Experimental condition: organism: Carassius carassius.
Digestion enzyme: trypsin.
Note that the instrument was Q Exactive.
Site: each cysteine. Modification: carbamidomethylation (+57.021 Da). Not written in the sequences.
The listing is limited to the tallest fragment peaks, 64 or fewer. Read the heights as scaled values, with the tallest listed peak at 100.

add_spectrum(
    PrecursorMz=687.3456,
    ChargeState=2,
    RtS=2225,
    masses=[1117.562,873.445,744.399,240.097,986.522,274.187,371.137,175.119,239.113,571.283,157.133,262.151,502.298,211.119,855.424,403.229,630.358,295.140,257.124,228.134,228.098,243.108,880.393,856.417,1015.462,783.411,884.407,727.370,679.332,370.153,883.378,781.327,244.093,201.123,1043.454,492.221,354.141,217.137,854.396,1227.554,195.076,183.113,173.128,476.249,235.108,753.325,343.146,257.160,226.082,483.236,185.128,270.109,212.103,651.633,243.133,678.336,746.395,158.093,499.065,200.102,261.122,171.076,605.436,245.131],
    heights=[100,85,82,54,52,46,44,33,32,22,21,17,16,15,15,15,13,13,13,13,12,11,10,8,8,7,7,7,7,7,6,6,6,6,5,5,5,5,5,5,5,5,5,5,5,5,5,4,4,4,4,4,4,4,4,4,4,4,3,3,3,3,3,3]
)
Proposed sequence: QQMLENQVEVR
Estimated confidence: almost certain, 99%
Modifications: none
Molecular formula: C56H96N18O20S
Calculated mass: 1372.6769 Da
Error: -0.2 ppm
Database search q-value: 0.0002
Order taken from the database: none
Identified fragments:
158.093  y1-NH3
175.119  y1
217.137  int(ML-CO)
226.082  int(EN-H2O)
228.134  int(QV)
239.113  b2-H2O
240.097  b2-NH3
243.108  int(NQ)
243.133  int(LE)
244.093  int(EN)
245.131  int(ML)
257.124  b2
257.160  y2-NH3
274.187  y2
370.153  b3-H2O
371.137  b3-NH3
403.229  y3
483.236  b4-H2O
502.298  y4
630.358  y5
678.336  prec-H2O^2
727.370  y6-NH3
744.399  y6
855.424  y7-H2O
856.417  y7-NH3
873.445  y7
986.522  y8
1117.562  y9